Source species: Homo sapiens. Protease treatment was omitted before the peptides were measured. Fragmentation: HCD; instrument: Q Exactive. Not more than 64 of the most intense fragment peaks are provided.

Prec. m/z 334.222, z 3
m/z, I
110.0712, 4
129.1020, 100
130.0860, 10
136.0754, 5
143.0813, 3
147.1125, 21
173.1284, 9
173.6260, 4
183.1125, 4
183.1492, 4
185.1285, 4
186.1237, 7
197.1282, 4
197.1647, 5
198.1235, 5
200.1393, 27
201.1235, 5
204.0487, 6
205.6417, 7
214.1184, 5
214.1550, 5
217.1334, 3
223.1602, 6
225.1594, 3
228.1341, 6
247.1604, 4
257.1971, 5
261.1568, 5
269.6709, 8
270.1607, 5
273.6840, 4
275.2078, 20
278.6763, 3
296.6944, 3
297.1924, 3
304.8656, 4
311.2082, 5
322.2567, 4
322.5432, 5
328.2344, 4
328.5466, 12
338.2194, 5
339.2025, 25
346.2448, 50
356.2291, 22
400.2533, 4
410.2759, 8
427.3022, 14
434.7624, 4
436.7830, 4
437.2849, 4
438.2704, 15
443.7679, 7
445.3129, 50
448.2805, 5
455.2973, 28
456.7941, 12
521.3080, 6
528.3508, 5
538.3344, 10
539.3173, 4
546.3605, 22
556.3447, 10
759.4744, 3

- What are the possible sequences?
  KINVTVAKK
Est. probability: 0.99

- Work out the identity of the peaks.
  - y1-H2O, 129.10
- y4, 445.31
- y3, 346.24
- b4, 455.30
- int(AK), 200.14
- b3-NH3, 339.20
- b3, 356.23
- y5, 546.36
- y1, 147.11
- y2, 275.21
- b4-NH3, 438.27
- y4-H2O, 427.30
- p-NH3^3+, 328.55
- b5, 556.34
- y1-NH3, 130.09
- b5-H2O, 538.33
- int(VT-CO), 173.13
- b5-H2O^2+, 269.67
- int(NV-CO), 186.12
- y4^2+, 223.16
- int(IN), 228.13
- b5-NH3^2+, 270.16
- y5-H2O, 528.35
- int(VT), 201.12
- y2-H2O, 257.20
- int(NV), 214.12
- b3-H2O, 338.22
- b5-NH3, 539.32
- int(VT-H2O), 183.11
- b4-H2O, 437.28
- y5^2+, 273.68
- y8^2+, 436.78
- a3, 328.23
- y3^2+, 173.63
- int(TVAK), 400.25
- y7, 759.47
- b5^2+, 278.68
- b2-NH3, 225.16

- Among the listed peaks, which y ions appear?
  y1, y2, y3, y4, y5, y7 and y8.

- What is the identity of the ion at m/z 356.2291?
  m/z 356.2291 is assigned as b3, that is, the first 3 residues (KIN), charge 1+.

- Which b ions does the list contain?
  b3, b4 and b5.